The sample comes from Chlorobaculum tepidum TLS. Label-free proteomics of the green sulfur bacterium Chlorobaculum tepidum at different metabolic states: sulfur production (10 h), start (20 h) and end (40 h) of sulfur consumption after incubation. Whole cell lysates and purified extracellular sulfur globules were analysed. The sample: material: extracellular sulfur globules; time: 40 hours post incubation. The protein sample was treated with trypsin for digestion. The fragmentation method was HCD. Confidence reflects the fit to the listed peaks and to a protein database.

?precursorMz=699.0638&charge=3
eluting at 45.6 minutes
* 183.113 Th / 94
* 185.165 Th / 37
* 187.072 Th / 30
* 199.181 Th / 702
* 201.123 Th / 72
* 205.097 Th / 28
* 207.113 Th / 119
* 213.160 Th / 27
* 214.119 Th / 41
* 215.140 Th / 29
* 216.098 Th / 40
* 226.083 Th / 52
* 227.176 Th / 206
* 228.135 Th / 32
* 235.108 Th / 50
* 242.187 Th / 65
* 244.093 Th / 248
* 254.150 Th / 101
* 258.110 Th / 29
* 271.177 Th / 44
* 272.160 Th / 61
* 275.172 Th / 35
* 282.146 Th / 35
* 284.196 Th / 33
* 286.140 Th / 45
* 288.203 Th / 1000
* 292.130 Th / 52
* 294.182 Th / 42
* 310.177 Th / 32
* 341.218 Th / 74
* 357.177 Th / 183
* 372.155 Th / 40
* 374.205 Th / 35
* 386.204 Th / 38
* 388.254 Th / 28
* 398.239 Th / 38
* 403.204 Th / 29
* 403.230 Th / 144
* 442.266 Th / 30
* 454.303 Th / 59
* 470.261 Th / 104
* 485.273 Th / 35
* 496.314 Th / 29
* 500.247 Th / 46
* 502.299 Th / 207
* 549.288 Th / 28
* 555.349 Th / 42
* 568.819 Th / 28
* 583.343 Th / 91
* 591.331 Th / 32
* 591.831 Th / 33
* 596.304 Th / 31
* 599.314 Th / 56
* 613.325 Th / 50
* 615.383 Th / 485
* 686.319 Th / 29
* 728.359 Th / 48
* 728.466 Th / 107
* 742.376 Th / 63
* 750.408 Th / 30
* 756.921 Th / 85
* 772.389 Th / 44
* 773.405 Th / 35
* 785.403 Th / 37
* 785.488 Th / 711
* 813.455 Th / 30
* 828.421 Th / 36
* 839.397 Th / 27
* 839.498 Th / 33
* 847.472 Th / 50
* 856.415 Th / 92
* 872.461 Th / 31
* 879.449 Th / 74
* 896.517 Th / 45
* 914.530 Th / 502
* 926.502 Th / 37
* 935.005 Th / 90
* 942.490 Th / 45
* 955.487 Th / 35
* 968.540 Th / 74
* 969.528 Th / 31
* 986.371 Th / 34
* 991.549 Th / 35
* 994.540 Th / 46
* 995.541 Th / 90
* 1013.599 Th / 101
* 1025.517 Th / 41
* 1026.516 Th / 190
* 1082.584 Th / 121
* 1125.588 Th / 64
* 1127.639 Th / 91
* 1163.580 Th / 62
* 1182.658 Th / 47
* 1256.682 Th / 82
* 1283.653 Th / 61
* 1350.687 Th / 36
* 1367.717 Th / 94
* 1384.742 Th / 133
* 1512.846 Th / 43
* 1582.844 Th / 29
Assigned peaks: y2 = 288.203; y3 = 403.230; y4 = 502.299; y5 = 615.383; y6 = 728.466; y7 = 785.488; y8 = 914.530; y9 = 1013.599; y10 = 1127.639; y11 = 1256.682; y12 = 1384.742; y13 = 1512.846; y13^2 = 756.921; y16^2 = 935.005; y17^2 = 991.549; b2 = 227.176; b3 = 341.218; b4 = 470.261; b5 = 583.343; b7 = 839.498; b8 = 968.540; b9 = 1082.584; b10^2 = 591.331; b12 = 1367.717; y2-NH3 = 271.177; y3-NH3 = 386.204; y4-NH3 = 485.273; y8-H2O = 896.517; y16-NH3^2 = 926.502; b12-NH3 = 1350.687; a2 = 199.181; a4 = 442.266; a5 = 555.349; int IV-CO = 185.165; int EG = 187.072; int IV = 213.160; int NV = 214.119; int NE-CO = 216.098; int NE-H2O = 226.083; int IN = 228.135; int LK = 242.187; int NE = 244.093; int QE = 258.110; int GII = 284.196; int VEG = 286.140; int INE = 357.177; int KQEN = 500.247; b10^2 M+1 = 591.831
Best candidate: IINELKQENVEGIIVDLR [99%]
Chemical formula: C92H159N25O30; Calculated mass: 2094.1685 Da; Mass error: +0.5 ppm; Cleavages seen: 16 of 17; From protein: Carboxyl-terminal protease (prc, Q8KDJ6); Residues: 373-390; Protein's organism: Chlorobaculum tepidum; Precursor neutral mass: 2094.170 Da; Order taken from the database: L17-R18